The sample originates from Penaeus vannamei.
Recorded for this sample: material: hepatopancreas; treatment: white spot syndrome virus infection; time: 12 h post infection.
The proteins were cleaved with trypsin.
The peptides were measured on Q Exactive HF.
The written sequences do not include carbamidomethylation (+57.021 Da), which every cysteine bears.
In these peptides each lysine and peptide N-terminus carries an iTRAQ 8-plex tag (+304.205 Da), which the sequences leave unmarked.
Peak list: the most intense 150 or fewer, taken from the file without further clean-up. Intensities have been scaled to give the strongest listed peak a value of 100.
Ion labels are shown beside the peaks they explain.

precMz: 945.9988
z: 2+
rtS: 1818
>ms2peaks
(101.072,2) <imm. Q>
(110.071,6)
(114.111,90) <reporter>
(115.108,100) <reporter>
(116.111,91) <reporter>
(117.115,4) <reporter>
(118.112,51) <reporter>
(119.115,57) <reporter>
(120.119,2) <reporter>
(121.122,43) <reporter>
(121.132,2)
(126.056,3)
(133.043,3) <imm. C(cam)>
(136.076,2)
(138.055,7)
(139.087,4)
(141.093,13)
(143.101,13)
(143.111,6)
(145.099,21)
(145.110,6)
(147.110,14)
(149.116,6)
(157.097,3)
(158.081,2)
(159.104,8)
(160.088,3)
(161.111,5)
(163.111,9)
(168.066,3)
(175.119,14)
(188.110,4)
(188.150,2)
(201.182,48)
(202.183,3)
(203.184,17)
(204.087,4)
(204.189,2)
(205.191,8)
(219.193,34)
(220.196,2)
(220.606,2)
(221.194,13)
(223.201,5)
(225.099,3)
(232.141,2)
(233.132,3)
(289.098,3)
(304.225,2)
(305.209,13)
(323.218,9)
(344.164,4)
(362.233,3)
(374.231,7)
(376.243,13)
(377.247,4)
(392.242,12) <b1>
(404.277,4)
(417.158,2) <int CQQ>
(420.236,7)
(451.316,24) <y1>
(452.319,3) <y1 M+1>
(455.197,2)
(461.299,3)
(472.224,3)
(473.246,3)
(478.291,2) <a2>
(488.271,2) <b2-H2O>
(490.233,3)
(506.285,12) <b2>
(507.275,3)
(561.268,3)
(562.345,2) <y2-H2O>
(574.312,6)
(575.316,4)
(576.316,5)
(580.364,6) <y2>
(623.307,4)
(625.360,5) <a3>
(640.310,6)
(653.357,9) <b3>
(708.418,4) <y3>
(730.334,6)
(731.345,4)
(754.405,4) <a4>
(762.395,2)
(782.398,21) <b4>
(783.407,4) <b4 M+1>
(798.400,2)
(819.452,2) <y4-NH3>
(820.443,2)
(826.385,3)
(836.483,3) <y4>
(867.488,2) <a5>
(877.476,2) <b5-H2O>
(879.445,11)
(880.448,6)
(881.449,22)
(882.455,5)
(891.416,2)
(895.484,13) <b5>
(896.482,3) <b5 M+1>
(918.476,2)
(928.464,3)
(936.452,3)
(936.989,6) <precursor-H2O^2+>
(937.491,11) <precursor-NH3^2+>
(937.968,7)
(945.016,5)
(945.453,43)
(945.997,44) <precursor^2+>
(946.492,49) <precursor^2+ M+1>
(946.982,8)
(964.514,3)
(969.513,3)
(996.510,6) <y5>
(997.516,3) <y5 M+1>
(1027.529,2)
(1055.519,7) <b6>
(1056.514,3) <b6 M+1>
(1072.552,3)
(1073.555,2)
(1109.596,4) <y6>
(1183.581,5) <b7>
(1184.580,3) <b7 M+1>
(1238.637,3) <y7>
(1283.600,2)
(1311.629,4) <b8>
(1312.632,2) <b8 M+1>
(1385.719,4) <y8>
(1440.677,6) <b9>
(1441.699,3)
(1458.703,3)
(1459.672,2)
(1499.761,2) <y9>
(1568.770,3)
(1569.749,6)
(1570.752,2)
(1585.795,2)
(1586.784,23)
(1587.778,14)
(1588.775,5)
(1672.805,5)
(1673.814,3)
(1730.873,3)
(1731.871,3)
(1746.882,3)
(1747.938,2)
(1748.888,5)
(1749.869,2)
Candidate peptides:
* SNFELCQQEK, firm, 99%
Modified residues: only the fixed ones
Molecular formula: C67[13C]14H131N21[15N]2O26S
Precursor mass error: +3.4 ppm
Cleavages seen: 9 of 9
From protein: Putative myosin heavy chain, non-muscle-like (C7M84_023302, A0A3R7MQU7)
Protein positions: 991-1000
Taxon: Penaeus vannamei
Measured neutral mass: 1889.983 Da
Order taken from the database: none